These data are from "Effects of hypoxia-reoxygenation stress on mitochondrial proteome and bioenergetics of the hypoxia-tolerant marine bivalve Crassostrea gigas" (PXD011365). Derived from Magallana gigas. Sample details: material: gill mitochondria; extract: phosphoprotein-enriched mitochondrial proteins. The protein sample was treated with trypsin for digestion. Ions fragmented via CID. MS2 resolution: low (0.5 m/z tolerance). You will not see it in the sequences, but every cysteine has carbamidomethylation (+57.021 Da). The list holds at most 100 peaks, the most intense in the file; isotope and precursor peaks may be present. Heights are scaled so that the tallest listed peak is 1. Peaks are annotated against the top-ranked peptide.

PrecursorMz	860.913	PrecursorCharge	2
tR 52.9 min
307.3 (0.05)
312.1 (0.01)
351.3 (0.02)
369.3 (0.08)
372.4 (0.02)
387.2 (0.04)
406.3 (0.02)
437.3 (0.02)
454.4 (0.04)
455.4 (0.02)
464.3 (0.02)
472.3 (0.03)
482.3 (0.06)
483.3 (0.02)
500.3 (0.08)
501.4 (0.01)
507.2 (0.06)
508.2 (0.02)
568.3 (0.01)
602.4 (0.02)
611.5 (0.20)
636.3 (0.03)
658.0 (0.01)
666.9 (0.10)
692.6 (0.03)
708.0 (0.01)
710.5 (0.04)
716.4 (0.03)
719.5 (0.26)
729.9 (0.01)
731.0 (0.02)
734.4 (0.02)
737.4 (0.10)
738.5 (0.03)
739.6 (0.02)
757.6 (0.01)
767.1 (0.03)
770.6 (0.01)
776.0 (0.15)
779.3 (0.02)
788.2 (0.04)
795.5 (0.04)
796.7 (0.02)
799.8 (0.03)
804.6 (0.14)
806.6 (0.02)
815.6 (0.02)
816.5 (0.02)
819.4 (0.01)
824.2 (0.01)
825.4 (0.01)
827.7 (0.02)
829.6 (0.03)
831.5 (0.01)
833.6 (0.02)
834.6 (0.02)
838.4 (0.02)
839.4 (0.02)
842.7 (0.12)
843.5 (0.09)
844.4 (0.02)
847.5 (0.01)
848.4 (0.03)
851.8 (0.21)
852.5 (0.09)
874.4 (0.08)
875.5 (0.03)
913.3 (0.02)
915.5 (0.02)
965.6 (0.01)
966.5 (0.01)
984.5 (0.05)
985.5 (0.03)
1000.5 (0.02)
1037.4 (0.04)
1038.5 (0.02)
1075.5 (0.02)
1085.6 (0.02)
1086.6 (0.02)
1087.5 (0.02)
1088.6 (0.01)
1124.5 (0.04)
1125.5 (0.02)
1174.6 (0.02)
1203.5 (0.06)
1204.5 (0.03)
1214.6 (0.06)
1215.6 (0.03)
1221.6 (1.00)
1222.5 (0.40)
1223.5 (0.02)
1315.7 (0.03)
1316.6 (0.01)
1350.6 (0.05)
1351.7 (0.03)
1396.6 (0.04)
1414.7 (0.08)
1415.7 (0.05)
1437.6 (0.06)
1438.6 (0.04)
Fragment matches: 1221.6 = y10+, 1222.5 = y10+ isotope, 719.5 = y12++, 851.8 = prec-H2O++, 611.5 = y10++, 776.0 = y13++, 804.6 = y14++, 666.9 = y11-H2O++, 737.4 = y6+, 874.4 = y7+, 1414.7 = b13+, 500.3 = b5+, 482.3 = b5-H2O+, 1214.6 = b11+, 1203.5 = y10-H2O+, 507.2 = y4+, 1437.6 = y12+, 1350.6 = y11+, 984.5 = b9+, 307.3 = y2+, 1415.7 = b13+ isotope, 1396.6 = b13-H2O+, 1438.6 = y12+ isotope, 1124.5 = y9+, 1037.4 = y8+, 636.3 = y5+, 1351.7 = y11+ isotope, 472.3 = a5+, 1215.6 = b11+ isotope, 738.5 = y6+ isotope, 875.5 = y7+ isotope, 1315.7 = b12+, 985.5 = b9+ isotope, 1125.5 = y9+ isotope, 508.2 = y4+ isotope, 1085.6 = b10+, 483.3 = b5-H2O+ isotope, 1086.6 = b10+ isotope, 1038.5 = y8+ isotope, 1316.6 = b12+ isotope, 501.4 = b5+ isotope
Matches:
* IGISEPSYHTETVCK (confidence 99%)
Mods: only the fixed ones; Formula: C74H117N19O26S; Explained intensity: 72%; Bond coverage: 13 of 14; Neutral mass: 1719.811 Da; Order not shown by the fragments: C14-K15